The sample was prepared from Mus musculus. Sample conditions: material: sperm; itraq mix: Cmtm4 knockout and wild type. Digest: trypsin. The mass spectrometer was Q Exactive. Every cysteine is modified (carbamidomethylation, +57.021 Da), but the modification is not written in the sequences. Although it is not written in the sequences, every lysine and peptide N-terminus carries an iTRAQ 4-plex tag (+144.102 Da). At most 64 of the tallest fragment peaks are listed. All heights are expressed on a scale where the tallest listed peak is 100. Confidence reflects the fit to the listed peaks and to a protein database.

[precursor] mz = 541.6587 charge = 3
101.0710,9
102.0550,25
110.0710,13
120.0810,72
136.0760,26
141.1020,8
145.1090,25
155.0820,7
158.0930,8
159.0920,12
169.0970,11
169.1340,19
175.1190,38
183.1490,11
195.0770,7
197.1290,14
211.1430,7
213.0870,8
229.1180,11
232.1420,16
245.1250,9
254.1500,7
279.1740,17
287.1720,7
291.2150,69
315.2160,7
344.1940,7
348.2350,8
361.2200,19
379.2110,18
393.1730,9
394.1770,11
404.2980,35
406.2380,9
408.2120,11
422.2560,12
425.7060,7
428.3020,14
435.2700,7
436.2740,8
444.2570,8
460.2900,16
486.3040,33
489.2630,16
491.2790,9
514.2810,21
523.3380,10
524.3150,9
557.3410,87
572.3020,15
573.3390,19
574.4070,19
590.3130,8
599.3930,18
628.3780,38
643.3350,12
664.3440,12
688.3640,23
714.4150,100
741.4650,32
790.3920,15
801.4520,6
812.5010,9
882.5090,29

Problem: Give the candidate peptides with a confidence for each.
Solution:
1. VLELDPALAPVVSR	0.99

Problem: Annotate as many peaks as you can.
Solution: 102.06 is imm(E), 145.11 is whole tag, 158.09 is y1-NH3, 175.12 is y1, 245.13 is y2-NH3, 279.17 is y5++, 344.19 is y3-NH3, 361.22 is y3, 460.29 is y4, 486.30 is b3, 557.34 is y5, 599.39 is b4, 628.38 is y6, 714.42 is b5, 741.47 is y7, 812.50 is y8, 882.51 is b7

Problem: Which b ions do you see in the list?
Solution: b3, b4, b5 and b7.

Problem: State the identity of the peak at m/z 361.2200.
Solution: At m/z 361.2200 the ion is y3, which denotes the last 3 residues (VSR), charge 1+.

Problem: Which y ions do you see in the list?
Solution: y1, y3, y4, y5, y6, y7 and y8.